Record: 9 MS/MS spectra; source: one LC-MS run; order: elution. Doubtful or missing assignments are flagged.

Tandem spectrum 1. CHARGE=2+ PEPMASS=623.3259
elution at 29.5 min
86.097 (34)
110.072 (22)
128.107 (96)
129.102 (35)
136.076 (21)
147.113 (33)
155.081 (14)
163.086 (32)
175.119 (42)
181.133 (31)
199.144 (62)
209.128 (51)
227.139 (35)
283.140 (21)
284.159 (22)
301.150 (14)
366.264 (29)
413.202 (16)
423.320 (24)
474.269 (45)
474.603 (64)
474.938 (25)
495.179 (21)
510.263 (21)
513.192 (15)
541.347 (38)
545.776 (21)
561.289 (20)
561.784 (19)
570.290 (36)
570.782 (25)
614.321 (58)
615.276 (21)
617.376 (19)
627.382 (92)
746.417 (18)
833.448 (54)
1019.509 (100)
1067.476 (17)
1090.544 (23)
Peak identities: {"1019.509": "y9", "128.107": "a1", "199.144": "a2", "614.321": "precursor-H2O^2+", "833.448": "y7", "209.128": "b2-H2O", "227.139": "b2", "129.102": "y1-H2O", "86.097": "imm. L/I", "147.113": "y1", "1090.544": "y10", "284.159": "b3", "545.776": "y10^2+", "510.263": "y9^2+", "617.376": "y5", "746.417": "y6", "413.202": "b4"}
Best candidate: [+42.0106]-LAGESESNLRK (0.80)
Neutral mass: 1244.637 Da

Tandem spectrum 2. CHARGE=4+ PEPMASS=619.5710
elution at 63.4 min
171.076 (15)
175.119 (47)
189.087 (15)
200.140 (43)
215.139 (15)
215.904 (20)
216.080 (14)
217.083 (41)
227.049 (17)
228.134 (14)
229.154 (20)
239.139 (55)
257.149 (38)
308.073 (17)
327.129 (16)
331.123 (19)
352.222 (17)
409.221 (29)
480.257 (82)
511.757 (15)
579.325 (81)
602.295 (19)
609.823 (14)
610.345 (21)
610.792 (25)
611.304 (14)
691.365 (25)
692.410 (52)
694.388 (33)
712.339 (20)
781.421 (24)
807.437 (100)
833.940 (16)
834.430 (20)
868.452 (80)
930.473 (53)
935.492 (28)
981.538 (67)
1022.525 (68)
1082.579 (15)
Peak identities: {"200.140": "a2", "691.365": "y12^2+", "833.940": "y14^2+", "228.134": "b2", "609.823": "y11^2+"}
Best candidate: NIDNPAIAD[+57.0215]IYTEHAHQVVVAK (0.20); alternatively NID[+57.0215]NPAIADIYTEHAHQVVVAK (0.10)
The peaks do not settle the modification site.
Neutral mass: 2474.255 Da

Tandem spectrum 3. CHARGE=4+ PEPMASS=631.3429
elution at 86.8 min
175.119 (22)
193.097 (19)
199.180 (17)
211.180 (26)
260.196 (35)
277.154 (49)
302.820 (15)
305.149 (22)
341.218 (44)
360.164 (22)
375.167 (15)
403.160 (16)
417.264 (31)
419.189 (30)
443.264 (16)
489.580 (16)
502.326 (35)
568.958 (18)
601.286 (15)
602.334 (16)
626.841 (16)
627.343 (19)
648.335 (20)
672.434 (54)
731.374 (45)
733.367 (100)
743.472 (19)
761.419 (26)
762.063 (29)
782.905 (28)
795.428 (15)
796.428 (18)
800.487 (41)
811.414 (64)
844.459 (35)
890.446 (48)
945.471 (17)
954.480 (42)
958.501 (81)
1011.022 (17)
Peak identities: no assignments
Best candidate: no confident match
Neutral mass: 2521.342 Da

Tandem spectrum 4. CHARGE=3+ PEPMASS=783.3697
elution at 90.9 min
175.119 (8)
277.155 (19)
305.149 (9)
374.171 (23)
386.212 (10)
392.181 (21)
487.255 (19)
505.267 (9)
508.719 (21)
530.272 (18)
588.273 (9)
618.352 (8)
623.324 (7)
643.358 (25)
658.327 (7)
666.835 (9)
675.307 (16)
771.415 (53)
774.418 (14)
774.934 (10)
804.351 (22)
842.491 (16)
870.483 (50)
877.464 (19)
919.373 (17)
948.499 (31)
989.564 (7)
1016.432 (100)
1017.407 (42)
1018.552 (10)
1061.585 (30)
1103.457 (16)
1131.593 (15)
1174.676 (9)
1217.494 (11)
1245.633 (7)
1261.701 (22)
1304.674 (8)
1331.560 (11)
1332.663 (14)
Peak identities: {"1016.432": "y8", "771.415": "b6", "870.483": "b7", "643.358": "b5", "804.351": "y6", "508.719": "y8^2+", "530.272": "b4", "919.373": "y7", "675.307": "y5", "1103.457": "y9", "842.491": "a7", "1131.593": "b9", "1332.663": "b11", "1331.560": "y11", "1217.494": "y10", "386.212": "b6^2+", "588.273": "y4", "666.835": "b11^2+", "1304.674": "a11", "175.119": "y1", "1245.633": "b10", "658.327": "b11-NH3^2+", "623.324": "b10^2+"}
Best candidate: [+42.0106]-RSPFLQVFNNSPDESSYYR (0.75)
Neutral mass: 2347.087 Da

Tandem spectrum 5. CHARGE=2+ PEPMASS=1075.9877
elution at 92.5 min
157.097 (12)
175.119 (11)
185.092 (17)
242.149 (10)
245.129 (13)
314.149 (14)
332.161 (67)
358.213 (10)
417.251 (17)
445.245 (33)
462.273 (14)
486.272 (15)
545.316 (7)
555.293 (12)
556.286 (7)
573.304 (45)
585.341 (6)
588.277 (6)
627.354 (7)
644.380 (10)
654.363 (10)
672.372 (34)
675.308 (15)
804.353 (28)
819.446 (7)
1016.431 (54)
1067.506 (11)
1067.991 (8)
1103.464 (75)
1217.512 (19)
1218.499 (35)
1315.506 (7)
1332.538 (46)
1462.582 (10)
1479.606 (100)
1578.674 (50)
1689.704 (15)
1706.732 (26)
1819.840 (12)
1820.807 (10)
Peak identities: {"1479.606": "y12", "1103.464": "y9", "332.161": "b3", "1016.431": "y8", "1578.674": "y13", "1332.538": "y11", "573.304": "b5", "1218.499": "y10", "672.372": "b6", "445.245": "b4", "804.353": "y6", "1706.732": "y14", "185.092": "b2", "417.251": "a4", "1689.704": "y14-NH3", "675.308": "y5", "486.272": "internal-PFLQ", "314.149": "b3-H2O", "245.129": "internal-PF", "157.097": "a2", "555.293": "b5-H2O", "175.119": "y1", "242.149": "internal-LQ", "1462.582": "y12-NH3", "644.380": "a6", "654.363": "b6-H2O", "358.213": "internal-PFL", "1315.506": "y11-NH3", "819.446": "b7", "588.277": "y4", "585.341": "internal-PFLQV"}
Best candidate: SPFLQVFNN[+0.9840]SPDESSYYR (0.80); alternatively SPFLQVFN[+0.9840]NSPDESSYYR (0.20)
The peaks do not settle the modification site.
Neutral mass: 2149.961 Da

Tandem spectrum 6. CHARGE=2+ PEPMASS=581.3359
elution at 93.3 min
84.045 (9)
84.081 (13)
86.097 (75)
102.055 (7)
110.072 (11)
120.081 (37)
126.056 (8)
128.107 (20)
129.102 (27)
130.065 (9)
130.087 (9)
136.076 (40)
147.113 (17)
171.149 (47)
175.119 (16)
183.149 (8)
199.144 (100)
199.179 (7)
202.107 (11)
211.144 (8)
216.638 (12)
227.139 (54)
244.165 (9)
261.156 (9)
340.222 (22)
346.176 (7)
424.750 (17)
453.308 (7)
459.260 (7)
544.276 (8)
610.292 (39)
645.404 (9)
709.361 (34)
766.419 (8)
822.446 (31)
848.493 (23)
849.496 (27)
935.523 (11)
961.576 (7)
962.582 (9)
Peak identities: {"199.144": "a2", "86.097": "imm. L/I", "227.139": "b2", "136.076": "imm. Y", "610.292": "y6", "709.361": "y7", "822.446": "y8", "340.222": "b3", "175.119": "y1", "935.523": "y9", "346.176": "y7-H2O^2+", "459.260": "y9-H2O^2+", "453.308": "b4"}
Best candidate: [+42.0106]-ALILVGGYGTR (0.80)
Neutral mass: 1160.657 Da

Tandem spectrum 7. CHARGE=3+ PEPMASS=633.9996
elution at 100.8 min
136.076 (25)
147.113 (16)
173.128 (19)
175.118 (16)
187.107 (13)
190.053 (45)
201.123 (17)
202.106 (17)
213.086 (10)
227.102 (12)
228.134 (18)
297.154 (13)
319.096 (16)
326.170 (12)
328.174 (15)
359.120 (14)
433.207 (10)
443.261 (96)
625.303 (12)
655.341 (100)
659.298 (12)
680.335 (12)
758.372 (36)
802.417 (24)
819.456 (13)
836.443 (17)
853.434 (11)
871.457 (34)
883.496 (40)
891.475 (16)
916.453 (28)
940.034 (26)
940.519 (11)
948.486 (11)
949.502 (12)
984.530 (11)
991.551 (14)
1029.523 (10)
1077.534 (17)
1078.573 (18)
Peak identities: {"655.341": "y6", "443.261": "y4", "758.372": "b6", "871.457": "b7", "916.453": "y8", "802.417": "y7", "228.134": "internal-IN", "147.113": "y1", "328.174": "y6^2+", "297.154": "internal-PAQ", "659.298": "b5", "326.170": "internal-PEV", "227.102": "internal-PE", "984.530": "b8", "433.207": "b3", "213.086": "internal-PD"}
Best candidate: [+42.0106]-DKFPEVIINFPDPAQK (0.60)
Neutral mass: 1898.977 Da

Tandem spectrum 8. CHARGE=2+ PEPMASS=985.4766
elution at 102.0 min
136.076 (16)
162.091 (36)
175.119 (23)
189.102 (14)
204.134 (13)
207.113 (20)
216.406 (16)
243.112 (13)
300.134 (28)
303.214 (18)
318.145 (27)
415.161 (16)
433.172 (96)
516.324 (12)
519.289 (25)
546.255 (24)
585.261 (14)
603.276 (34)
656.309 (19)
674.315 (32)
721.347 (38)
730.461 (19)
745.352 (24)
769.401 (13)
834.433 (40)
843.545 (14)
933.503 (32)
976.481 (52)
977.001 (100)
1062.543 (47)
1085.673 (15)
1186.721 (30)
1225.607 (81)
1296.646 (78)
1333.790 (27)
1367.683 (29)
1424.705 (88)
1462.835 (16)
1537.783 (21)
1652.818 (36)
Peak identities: {"433.172": "b3", "1424.705": "y13", "1225.607": "y10", "1296.646": "y11", "976.481": "precursor-H2O^2+", "1062.543": "y9", "834.433": "y7", "721.347": "y6", "162.091": "a1", "1652.818": "y15", "603.276": "b5", "674.315": "b6", "933.503": "y8", "1367.683": "y12", "300.134": "b2-H2O", "318.145": "b2", "519.289": "y4", "546.255": "b4", "745.352": "b7", "175.119": "y1", "1537.783": "y14", "656.309": "b6-H2O", "303.214": "y2", "136.076": "imm. Y", "415.161": "b3-H2O", "769.401": "y14^2+"}
Best candidate: [+42.0106]-FQDLGAAYEVLSDSEKR (0.70)
Neutral mass: 1968.939 Da

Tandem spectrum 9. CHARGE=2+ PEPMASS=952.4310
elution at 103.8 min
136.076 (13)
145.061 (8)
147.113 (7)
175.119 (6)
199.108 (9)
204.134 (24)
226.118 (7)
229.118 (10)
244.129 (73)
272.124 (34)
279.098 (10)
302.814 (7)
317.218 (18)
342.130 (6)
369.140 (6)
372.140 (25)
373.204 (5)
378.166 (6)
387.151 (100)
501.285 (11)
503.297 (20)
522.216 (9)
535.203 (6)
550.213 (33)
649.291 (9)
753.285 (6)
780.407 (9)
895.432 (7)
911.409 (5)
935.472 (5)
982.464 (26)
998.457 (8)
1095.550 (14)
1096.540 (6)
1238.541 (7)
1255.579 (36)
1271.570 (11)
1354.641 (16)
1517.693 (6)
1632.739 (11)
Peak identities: {"387.151": "b3", "244.129": "a2", "1255.579": "y10", "272.124": "b2", "550.213": "b4", "982.464": "y8", "204.134": "y2", "503.297": "y4", "317.218": "y3", "1354.641": "y11", "1095.550": "y9", "136.076": "imm. Y", "1632.739": "y13", "279.098": "internal-DY", "780.407": "y6", "522.216": "a4", "145.061": "a1", "895.432": "y7", "1238.541": "y10-NH3", "147.113": "y1", "369.140": "b3-H2O", "378.166": "internal-VDY"}
Best candidate: [+57.0215]-DVDYVC[+57.0215]ISDNYWLGK (0.45); alternatively D[+57.0215]VDYVC[+57.0215]ISDNYWLGK (0.30)
The peaks do not settle the modification site.
Neutral mass: 1902.847 Da

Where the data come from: Sample organism: Mus musculus. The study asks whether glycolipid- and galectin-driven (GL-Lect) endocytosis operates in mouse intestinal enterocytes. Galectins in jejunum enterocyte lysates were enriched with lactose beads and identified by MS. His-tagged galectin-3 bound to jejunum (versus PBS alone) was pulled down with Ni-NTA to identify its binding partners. Experimental condition: strain: C57BL/6; material: jejunum enterocytes. Proteolysis was carried out with trypsin. The spectra were recorded with HCD fragmentation.